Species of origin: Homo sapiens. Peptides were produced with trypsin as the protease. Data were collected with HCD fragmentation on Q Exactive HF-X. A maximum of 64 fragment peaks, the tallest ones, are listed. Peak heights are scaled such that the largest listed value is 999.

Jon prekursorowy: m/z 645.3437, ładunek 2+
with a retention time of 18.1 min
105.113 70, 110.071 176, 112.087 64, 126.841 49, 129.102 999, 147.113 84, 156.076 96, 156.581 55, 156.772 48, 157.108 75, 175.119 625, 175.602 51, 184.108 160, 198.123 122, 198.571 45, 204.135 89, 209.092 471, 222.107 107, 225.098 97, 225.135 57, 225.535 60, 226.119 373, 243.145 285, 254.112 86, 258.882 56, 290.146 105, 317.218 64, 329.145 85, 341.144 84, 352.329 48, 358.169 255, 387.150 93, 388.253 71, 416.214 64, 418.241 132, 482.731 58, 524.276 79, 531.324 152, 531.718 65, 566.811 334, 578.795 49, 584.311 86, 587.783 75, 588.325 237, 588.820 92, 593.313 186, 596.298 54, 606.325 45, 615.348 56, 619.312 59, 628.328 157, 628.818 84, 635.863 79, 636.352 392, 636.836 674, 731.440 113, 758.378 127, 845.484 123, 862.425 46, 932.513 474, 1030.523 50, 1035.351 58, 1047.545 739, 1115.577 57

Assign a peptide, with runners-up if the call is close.
NKDSNSIIKDR - secure

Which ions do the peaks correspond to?
* 175.119 = y1
* 290.146 = y2
* 418.241 = y3
* 531.324 = y4
* 731.440 = y6
* 845.484 = y7
* 932.513 = y8
* 1047.545 = y9
* 524.276 = y9 2+
* 588.325 = y10 2+
* 243.145 = b2
* 358.169 = b3
* 1115.577 = b10
* 157.108 = y1-H2O
* 1030.523 = y9-NH3
* 225.135 = b2-H2O
* 226.119 = b2-NH3
* 341.144 = b3-NH3
* 636.836 = prec-NH3 2+
* 112.087 = Imm-R-NH3